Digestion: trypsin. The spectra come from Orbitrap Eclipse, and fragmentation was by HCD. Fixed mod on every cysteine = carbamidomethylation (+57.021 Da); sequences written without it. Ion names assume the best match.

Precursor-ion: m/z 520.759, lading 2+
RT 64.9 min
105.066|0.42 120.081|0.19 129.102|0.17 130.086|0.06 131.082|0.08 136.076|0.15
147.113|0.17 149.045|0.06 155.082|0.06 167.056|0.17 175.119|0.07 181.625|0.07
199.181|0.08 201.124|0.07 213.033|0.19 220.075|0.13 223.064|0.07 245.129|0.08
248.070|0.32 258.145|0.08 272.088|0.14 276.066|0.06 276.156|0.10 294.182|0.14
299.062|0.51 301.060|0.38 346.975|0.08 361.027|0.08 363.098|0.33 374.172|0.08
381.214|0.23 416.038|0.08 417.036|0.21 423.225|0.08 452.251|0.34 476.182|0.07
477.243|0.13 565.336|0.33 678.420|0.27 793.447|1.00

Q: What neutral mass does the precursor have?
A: In daltons, 1039.503, from (m/z − 1.00728) × 2.

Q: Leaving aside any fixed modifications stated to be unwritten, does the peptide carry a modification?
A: No modification to report.

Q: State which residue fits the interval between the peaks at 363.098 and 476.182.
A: The two peaks differ by 113.084; this matches leucine or isoleucine (L/I), residue mass 113.084.

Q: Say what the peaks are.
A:
y1+: 147.113
y2+: 294.182
y3+: 381.214
y4+: 452.251
y5+: 565.336
y6+: 678.420
y7+: 793.447
y8++: 477.243
b2+: 248.070
b3+: 363.098
b4+: 476.182
y1-H2O+: 129.102
y1-NH3+: 130.086
a2+: 220.075
internal CD: 276.066
imm(F): 120.081

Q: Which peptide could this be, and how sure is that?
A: SCDLLASFK
Match confidence: 0.99

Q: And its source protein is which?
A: Serpin B6 (LOC100760352, A0A8C2M7B0), residues 122 to 130.

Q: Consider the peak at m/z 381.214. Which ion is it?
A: At m/z 381.214 the ion is y3+, which denotes the last 3 residues (SFK), charge 1+.

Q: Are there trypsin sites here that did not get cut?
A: None were missed.

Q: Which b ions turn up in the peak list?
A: b2, b3 and b4.